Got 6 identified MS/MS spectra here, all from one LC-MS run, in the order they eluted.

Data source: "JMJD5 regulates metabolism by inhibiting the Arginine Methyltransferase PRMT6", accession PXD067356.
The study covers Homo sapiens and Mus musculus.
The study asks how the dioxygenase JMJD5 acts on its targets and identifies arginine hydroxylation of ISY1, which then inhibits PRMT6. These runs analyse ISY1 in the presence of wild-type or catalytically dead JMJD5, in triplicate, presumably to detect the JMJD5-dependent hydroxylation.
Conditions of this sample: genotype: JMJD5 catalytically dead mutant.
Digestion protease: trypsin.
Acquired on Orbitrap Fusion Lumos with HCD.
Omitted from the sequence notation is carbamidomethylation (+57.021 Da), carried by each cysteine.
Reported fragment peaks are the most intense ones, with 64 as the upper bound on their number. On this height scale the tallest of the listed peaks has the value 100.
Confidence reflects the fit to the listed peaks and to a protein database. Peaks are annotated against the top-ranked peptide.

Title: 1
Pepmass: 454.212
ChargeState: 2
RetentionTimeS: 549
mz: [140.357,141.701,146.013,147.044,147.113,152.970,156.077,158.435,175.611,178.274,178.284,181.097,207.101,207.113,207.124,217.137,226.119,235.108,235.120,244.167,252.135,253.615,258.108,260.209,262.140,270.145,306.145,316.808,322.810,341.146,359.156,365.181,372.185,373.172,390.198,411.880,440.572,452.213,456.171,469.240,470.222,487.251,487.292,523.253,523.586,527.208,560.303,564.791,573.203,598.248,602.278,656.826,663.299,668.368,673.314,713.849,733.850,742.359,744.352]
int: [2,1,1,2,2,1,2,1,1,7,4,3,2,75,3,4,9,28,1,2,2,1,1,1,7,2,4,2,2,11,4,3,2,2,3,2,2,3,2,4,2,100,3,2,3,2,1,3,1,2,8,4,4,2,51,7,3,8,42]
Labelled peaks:
* 147.113 = y1
* 262.140 = y2
* 390.198 = y3
* 487.251 = y4
* 602.278 = y5
* 673.314 = y6
* 744.352 = y7
* 235.108 = b2
* 306.145 = b3
* 372.185 = y3-H2O
* 373.172 = y3-NH3
* 469.240 = y4-H2O
* 470.222 = y4-NH3
* 207.113 = a2
* 226.119 = PQ internal
* 258.108 = AAD internal
* 341.146 = DPQ internal
* 456.171 = DPQD internal
Call: YAADPQDK
Reliability: near certain, 99%
Could also be: none
Modifications: none | Calculated mass: 906.4083 Da | Precursor neutral mass: 906.409 Da | Order not fixed by the main ion series: none

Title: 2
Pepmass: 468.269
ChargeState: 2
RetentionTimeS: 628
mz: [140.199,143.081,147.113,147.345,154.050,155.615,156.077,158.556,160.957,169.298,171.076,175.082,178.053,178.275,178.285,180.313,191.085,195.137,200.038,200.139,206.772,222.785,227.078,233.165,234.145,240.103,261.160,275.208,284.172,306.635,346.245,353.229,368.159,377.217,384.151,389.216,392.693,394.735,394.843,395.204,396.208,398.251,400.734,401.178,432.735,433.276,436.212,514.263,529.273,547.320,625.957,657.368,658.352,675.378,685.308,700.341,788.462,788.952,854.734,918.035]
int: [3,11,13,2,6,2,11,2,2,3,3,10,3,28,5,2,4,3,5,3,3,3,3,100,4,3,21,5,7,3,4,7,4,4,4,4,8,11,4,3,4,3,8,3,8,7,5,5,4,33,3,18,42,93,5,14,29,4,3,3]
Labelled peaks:
* 147.113 = y1
* 275.208 = y2
* 346.245 = y3
* 433.276 = y4
* 547.320 = y5
* 675.378 = y6
* 788.462 = y7
* 394.735 = y7^2
* 261.160 = b2
* 389.216 = b3
* 657.368 = y6-H2O
* 658.352 = y6-NH3
* 233.165 = a2
* 200.139 = AK internal
* 401.178 = QNSA internal
Call: FLQNSAKK
Reliability: near certain, 99%
Could also be: none
Modifications: none | Calculated mass: 934.5236 Da | Precursor neutral mass: 934.523 Da | Order not fixed by the main ion series: none

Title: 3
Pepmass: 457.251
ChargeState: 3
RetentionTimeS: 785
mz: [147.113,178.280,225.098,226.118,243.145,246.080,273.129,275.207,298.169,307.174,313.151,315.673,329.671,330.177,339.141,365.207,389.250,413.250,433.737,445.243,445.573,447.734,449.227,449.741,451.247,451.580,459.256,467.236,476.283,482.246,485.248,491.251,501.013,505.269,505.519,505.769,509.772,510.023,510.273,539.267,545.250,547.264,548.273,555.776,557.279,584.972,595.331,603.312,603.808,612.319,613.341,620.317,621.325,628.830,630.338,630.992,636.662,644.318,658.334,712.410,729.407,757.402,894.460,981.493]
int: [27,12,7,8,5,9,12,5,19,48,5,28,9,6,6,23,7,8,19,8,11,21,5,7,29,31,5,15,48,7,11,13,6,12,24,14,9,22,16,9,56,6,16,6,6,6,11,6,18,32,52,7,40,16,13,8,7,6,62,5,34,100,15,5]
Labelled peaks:
* 147.113 = y1
* 275.207 = y2
* 389.250 = y3
* 476.283 = y4
* 613.341 = y5
* 307.174 = y5^2
* 712.410 = y6
* 413.250 = y7^2
* 628.830 = y10^2
* 545.250 = b4
* 273.129 = b4^2
* 658.334 = b5
* 329.671 = b5^2
* 757.402 = b6
* 894.460 = b7
* 447.734 = b7^2
* 981.493 = b8
* 491.251 = b8^2
* 548.273 = b9^2
* 612.319 = b10^2
* 459.256 = y4-NH3
* 595.331 = y5-H2O
* 298.169 = y5-H2O^2
* 620.317 = y10-NH3^2
* 482.246 = b8-H2O^2
* 539.267 = b9-H2O^2
* 603.312 = b10-H2O^2
* 603.808 = b10-NH3^2
* 630.338 = a5
* 729.407 = a6
* 451.247 = precursor-H2O^3
* 451.580 = precursor-NH3^3
* 225.098 = HS internal
* 243.145 = NK internal
* 330.177 = SNK internal
* 339.141 = HSN internal
* 467.236 = HSNK internal
Call: LCRDLVHSNKK
Reliability: near certain, 99%
Could also be: none
Modifications: only the fixed ones | Calculated mass: 1368.7296 Da | Precursor neutral mass: 1368.731 Da | Order not fixed by the main ion series: C2-D4

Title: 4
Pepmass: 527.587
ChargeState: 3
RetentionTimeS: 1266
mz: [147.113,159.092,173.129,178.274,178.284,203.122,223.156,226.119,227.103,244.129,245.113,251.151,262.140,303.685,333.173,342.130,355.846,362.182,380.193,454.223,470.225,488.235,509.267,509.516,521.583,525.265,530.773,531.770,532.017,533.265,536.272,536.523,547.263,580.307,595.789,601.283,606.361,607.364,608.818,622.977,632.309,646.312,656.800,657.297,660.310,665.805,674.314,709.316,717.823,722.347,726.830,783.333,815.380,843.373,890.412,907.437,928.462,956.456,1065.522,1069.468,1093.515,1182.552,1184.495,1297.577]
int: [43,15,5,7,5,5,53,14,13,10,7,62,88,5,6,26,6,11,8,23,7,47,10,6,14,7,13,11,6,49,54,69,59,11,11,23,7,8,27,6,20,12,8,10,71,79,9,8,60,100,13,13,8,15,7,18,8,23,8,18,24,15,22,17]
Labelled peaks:
* 147.113 = y1
* 262.140 = y2
* 488.235 = y4
* 674.314 = y5
* 601.283 = y9^2
* 665.805 = y10^2
* 722.347 = y11^2
* 251.151 = b2
* 380.193 = b3
* 333.173 = b5^2
* 907.437 = b7
* 454.223 = b7^2
* 1093.515 = b8
* 547.263 = b8^2
* 595.789 = b9^2
* 660.310 = b10^2
* 717.823 = b11^2
* 244.129 = y2-H2O
* 245.113 = y2-NH3
* 470.225 = y4-H2O
* 656.800 = y10-H2O^2
* 362.182 = b3-H2O
* 890.412 = b7-NH3
* 709.316 = b11-NH3^2
* 223.156 = a2
* 1065.522 = a8
* 521.583 = precursor-H2O^3
* 227.103 = PE internal
* 342.130 = PED internal
* 159.092 = imm. W
* 657.297 = y10-H2O^2 M+1
Call: HLEERQNWPEDK
Reliability: near certain, 99%
Could also be: none
Modifications: none | Calculated mass: 1579.7379 Da | Precursor neutral mass: 1579.739 Da | Order not fixed by the main ion series: E4-R5, Q6-N7

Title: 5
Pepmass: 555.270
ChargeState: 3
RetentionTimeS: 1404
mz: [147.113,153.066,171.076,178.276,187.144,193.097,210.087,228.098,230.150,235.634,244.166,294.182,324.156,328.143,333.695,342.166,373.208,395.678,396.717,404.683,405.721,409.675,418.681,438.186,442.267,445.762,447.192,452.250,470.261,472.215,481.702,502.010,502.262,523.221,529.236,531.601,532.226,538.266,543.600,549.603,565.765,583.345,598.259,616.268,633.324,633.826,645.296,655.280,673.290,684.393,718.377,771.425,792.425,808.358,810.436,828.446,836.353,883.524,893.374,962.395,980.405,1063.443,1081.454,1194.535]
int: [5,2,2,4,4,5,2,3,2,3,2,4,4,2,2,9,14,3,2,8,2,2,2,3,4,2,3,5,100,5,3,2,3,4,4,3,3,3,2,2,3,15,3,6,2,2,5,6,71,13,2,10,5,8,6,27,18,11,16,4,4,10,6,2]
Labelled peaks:
* 147.113 = y1
* 373.208 = y3
* 470.261 = y4
* 235.634 = y4^2
* 583.345 = y5
* 684.393 = y6
* 771.425 = y7
* 828.446 = y8
* 472.215 = b4
* 529.236 = b5
* 616.268 = b6
* 673.290 = b7
* 836.353 = b8
* 418.681 = b8^2
* 893.374 = b9
* 447.192 = b9^2
* 980.405 = b10
* 1081.454 = b11
* 1194.535 = b12
* 452.250 = y4-H2O
* 333.695 = y6-H2O^2
* 810.436 = y8-H2O
* 405.721 = y8-H2O^2
* 228.098 = b4-NH3^2
* 598.259 = b6-H2O
* 655.280 = b7-H2O
* 328.143 = b7-H2O^2
* 409.675 = b8-H2O^2
* 438.186 = b9-H2O^2
* 962.395 = b10-H2O
* 481.702 = b10-H2O^2
* 1063.443 = b11-H2O
* 532.226 = b11-H2O^2
* 645.296 = a7
* 808.358 = a8
* 324.156 = PPE internal
Call: ERADGSGYGSTLPPEK
Reliability: near certain, 98%
Could also be: none
Modifications: none | Calculated mass: 1662.7849 Da | Precursor neutral mass: 1662.788 Da | Order not fixed by the main ion series: E1-D4, P14-E15

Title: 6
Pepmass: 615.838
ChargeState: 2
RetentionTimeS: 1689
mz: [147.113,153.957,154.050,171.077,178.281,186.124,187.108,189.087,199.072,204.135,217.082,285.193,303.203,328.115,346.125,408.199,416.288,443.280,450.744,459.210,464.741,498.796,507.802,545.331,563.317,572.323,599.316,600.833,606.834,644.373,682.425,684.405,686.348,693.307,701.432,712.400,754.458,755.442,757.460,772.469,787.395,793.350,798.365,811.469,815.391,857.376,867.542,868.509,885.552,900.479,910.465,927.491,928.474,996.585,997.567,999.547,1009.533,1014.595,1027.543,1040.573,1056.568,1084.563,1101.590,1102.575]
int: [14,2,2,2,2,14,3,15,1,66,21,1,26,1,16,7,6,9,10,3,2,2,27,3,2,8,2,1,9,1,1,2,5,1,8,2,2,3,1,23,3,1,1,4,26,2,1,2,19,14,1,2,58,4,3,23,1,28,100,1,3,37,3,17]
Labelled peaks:
* 147.113 = y1
* 204.135 = y2
* 303.203 = y3
* 416.288 = y4
* 545.331 = y5
* 701.432 = y6
* 772.469 = y7
* 885.552 = y8
* 443.280 = y8^2
* 1014.595 = y9
* 507.802 = y9^2
* 572.323 = y10^2
* 217.082 = b2
* 346.125 = b3
* 459.210 = b4
* 686.348 = b6
* 815.391 = b7
* 408.199 = b7^2
* 928.474 = b8
* 464.741 = b8^2
* 1027.543 = b9
* 1084.563 = b10
* 186.124 = y2-H2O
* 187.108 = y2-NH3
* 285.193 = y3-H2O
* 684.405 = y6-NH3
* 754.458 = y7-H2O
* 755.442 = y7-NH3
* 867.542 = y8-H2O
* 996.585 = y9-H2O
* 997.567 = y9-NH3
* 498.796 = y9-H2O^2
* 563.317 = y10-H2O^2
* 199.072 = b2-H2O
* 328.115 = b3-H2O
* 798.365 = b7-NH3
* 910.465 = b8-H2O
* 1009.533 = b9-H2O
* 189.087 = a2
* 787.395 = a7
* 900.479 = a8
* 999.547 = a9
* 1056.568 = a10
* 606.834 = precursor-H2O^2
Call: SEELAREIVGK
Reliability: near certain, 99%
Could also be: none
Modifications: none | Calculated mass: 1229.6616 Da | Precursor neutral mass: 1229.661 Da | Order not fixed by the main ion series: none